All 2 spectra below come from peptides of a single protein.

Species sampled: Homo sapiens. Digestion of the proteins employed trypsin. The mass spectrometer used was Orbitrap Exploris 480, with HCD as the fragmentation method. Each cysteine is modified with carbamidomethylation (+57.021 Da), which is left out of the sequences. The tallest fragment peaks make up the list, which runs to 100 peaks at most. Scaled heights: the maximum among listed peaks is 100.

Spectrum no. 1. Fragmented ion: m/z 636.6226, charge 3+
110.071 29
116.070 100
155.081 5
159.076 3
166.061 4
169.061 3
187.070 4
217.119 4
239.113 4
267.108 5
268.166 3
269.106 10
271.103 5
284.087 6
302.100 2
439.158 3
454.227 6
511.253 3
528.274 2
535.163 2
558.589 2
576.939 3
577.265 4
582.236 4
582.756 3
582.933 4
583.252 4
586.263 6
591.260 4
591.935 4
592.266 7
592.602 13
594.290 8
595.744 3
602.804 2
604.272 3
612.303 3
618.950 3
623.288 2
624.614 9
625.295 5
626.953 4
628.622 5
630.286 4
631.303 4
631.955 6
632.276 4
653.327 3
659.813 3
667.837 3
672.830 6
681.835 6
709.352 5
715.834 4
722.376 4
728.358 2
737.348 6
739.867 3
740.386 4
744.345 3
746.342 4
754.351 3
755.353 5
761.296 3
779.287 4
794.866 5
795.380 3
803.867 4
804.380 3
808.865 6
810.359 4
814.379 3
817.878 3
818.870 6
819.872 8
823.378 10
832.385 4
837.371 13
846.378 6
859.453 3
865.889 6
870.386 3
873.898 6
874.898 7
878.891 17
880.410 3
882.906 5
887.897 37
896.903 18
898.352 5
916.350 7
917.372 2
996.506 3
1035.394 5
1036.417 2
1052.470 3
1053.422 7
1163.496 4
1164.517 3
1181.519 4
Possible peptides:
  EGDEGPGHHHKPGLGEGTP (near certain, 99%)
Peak identities:
imm(H): 110.071
y1: 116.070
int(GP): 155.081
a2: 159.076
b2-H2O: 169.061
b2: 187.070
y2: 217.119
int(PGL): 268.166
b3-H2O: 284.087
b3: 302.100
int(PGLGE): 454.227
int(PGLGEG): 511.253
b11++: 591.260
y7-H2O: 612.303
y12-NH3++: 625.295
y13-H2O++: 653.327
y8-H2O: 709.352
b14-H2O++: 715.834
b15-H2O++: 744.345
b8-H2O: 761.296
b8: 779.287
y16-NH3++: 795.380
b16-H2O++: 808.865
b16++: 817.878
b17-H2O++: 837.371
b17++: 846.378
b18-H2O++: 887.897
b18++: 896.903
b9-H2O: 898.352
b9: 916.350
b10-H2O: 1035.394
b10: 1053.422
b11-H2O: 1163.496
b11: 1181.519

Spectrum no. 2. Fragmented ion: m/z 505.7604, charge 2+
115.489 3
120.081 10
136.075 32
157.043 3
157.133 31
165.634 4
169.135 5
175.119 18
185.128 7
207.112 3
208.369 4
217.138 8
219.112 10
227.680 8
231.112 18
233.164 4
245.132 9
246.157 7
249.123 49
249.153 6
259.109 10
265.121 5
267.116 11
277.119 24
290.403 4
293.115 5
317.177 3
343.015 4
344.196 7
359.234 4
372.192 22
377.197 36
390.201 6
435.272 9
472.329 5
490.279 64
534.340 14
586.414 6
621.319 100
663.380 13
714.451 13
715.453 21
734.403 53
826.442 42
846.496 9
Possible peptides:
  EFIMLMAR (near certain, 99%)
Peak identities:
imm(F): 120.081
y1: 175.119
int(IM-CO): 217.138
int(IM): 245.132
y2: 246.157
a2: 249.123
b2-H2O: 259.109
b2: 277.119
b3-H2O: 372.192
y3: 377.197
b3: 390.201
y4: 490.279
y5: 621.319
y6: 734.403

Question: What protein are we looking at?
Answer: Protein S100-A9 (S100A9, P06702).

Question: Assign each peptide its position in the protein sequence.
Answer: EFIMLMAR (78-85), EGDEGPGHHHKPGLGEGTP (96-114).

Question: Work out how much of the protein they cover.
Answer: The coverage comes to 27 of 114 residues, or 24%.